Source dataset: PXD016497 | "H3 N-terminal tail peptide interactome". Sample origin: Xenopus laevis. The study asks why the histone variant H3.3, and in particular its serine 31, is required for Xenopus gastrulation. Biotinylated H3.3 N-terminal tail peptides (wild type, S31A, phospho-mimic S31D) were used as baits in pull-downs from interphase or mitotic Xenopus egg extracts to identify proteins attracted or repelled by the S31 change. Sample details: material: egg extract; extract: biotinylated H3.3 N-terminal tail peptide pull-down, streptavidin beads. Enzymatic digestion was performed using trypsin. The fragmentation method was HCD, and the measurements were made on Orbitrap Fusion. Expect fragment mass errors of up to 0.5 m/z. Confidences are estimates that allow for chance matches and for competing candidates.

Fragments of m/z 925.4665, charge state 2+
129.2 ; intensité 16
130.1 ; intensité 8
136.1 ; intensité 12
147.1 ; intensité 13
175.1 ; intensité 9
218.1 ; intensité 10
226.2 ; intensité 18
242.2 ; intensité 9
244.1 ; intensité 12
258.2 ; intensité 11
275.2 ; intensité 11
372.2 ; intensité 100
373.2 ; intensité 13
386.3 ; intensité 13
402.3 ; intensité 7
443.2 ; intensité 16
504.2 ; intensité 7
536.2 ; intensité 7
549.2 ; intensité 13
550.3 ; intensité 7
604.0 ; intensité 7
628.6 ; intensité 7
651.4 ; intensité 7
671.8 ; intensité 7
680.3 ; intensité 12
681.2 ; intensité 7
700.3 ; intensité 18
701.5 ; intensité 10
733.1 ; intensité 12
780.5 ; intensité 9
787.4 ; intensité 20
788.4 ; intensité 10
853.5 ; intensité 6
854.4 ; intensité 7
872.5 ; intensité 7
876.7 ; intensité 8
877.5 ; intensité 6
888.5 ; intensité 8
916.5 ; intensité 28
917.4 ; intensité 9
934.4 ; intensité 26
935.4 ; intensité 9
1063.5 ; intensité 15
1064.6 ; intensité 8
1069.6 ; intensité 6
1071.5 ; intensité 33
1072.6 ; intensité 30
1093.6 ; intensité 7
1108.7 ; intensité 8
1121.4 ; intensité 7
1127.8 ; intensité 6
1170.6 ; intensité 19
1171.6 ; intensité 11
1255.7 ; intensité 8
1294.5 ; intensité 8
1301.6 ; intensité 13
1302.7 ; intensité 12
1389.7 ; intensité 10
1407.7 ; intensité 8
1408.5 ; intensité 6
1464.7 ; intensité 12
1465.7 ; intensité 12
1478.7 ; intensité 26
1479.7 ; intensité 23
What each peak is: 136.1 is Imm-Y, 147.1 is y1, 218.1 is y2, 258.2 is b3, 275.2 is y3, 372.2 is y4, 373.2 is y4+i, 386.3 is b4, 443.2 is y5, 536.2 is y11^2, 549.2 is b5, 651.4 is y13^2, 680.3 is b6, 733.1 is y14^2, 787.4 is y9, 788.4 is y9+i, 853.5 is y16^2, 934.4 is y10, 935.4 is y10+i, 1063.5 is b9, 1064.6 is b9+i, 1071.5 is y11, 1170.6 is y12, 1171.6 is y12+i, 1294.5 is b12, 1301.6 is y13, 1302.7 is y13+i, 1389.7 is b13-H2O, 1407.7 is b13, 1408.5 is b13+i, 1464.7 is y14, 1465.7 is y14+i, 1478.7 is b14, 1479.7 is b14+i
Putative IDs:
  SGLQYMVHFGSSLAPGAK | 99%
Mods: none
Formula: C83H128N22O24S
Precursor mass error: -0.4 ppm
Matched intensity: 64%
Cleavages seen: 14 of 17
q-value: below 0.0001
Observed mass: 1848.918 Da
Stretches of unproven order: S1-G2, G10-S12